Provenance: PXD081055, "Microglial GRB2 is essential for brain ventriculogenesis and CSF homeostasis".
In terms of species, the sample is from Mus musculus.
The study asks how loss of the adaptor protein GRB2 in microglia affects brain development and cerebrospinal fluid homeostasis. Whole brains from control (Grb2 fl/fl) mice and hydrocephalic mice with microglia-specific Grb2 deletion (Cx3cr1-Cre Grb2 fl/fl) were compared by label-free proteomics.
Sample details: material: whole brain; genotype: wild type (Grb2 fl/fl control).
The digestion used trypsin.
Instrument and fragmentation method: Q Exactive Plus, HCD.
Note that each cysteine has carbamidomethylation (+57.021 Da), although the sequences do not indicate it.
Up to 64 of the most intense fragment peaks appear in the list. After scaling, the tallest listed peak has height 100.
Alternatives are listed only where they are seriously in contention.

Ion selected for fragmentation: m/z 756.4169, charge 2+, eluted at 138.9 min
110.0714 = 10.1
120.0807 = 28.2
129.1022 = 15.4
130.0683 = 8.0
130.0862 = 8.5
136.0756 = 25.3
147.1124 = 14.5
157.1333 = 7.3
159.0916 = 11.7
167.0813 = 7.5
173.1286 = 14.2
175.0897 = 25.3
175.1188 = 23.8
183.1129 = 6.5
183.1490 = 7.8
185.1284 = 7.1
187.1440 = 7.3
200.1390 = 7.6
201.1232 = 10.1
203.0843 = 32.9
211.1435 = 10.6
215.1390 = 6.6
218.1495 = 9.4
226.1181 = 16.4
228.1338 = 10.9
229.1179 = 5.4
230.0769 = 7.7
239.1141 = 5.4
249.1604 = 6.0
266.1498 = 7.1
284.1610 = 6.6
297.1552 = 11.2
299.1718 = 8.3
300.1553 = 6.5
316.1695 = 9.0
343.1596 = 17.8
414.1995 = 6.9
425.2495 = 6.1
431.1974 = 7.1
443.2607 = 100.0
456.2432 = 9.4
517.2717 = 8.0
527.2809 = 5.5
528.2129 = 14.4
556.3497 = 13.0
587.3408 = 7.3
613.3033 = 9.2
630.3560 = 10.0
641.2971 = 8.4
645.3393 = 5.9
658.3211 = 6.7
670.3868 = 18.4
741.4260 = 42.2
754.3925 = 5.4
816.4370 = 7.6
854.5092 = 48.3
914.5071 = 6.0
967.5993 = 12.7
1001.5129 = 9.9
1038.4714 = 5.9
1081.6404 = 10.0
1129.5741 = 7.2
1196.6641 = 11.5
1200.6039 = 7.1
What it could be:
* MALDNLLANLPQAK - 99%
Modified residues: none
Formula: C66H114N18O20S
Precursor error: +1.0 ppm
Observed mass: 1510.819 Da
Stretches of unproven order: M1-A2, P11-Q12
Labelled peaks:
110.0714 = 10.1 unassigned
120.0807 = 28.2 unassigned
129.1022 = 15.4 y(1)-H2O
130.0683 = 8.0 unassigned
130.0862 = 8.5 y(1)-NH3
136.0756 = 25.3 unassigned
147.1124 = 14.5 y(1)
157.1333 = 7.3 AL-CO internal
159.0916 = 11.7 unassigned
167.0813 = 7.5 unassigned
173.1286 = 14.2 unassigned
175.0897 = 25.3 a(2)
175.1188 = 23.8 unassigned
183.1129 = 6.5 unassigned
183.1490 = 7.8 LP-CO internal
185.1284 = 7.1 AL internal
187.1440 = 7.3 unassigned
200.1390 = 7.6 y(2)-H2O
201.1232 = 10.1 y(2)-NH3
203.0843 = 32.9 b(2)
211.1435 = 10.6 LP internal
215.1390 = 6.6 unassigned
218.1495 = 9.4 y(2)
226.1181 = 16.4 PQ internal
228.1338 = 10.9 NL internal
229.1179 = 5.4 LD internal
230.0769 = 7.7 DN internal
239.1141 = 5.4 unassigned
249.1604 = 6.0 unassigned
266.1498 = 7.1 unassigned
284.1610 = 6.6 unassigned
297.1552 = 11.2 PQA internal
299.1718 = 8.3 LAN internal
300.1553 = 6.5 ALD internal
316.1695 = 9.0 b(3)
343.1596 = 17.8 LDN internal
414.1995 = 6.9 ALDN internal
425.2495 = 6.1 y(4)-H2O
431.1974 = 7.1 b(4)
443.2607 = 100.0 y(4)
456.2432 = 9.4 LDNL internal
517.2717 = 8.0 unassigned
527.2809 = 5.5 unassigned
528.2129 = 14.4 b(5)-NH3
556.3497 = 13.0 y(5)
587.3408 = 7.3 unassigned
613.3033 = 9.2 unassigned
630.3560 = 10.0 unassigned
641.2971 = 8.4 b(6)-NH3
645.3393 = 5.9 unassigned
658.3211 = 6.7 b(6)
670.3868 = 18.4 y(6)
741.4260 = 42.2 y(7)
754.3925 = 5.4 b(7)-NH3
816.4370 = 7.6 unassigned
854.5092 = 48.3 y(8)
914.5071 = 6.0 unassigned
967.5993 = 12.7 y(9)
1001.5129 = 9.9 unassigned
1038.4714 = 5.9 unassigned
1081.6404 = 10.0 y(10)
1129.5741 = 7.2 unassigned
1196.6641 = 11.5 y(11)
1200.6039 = 7.1 unassigned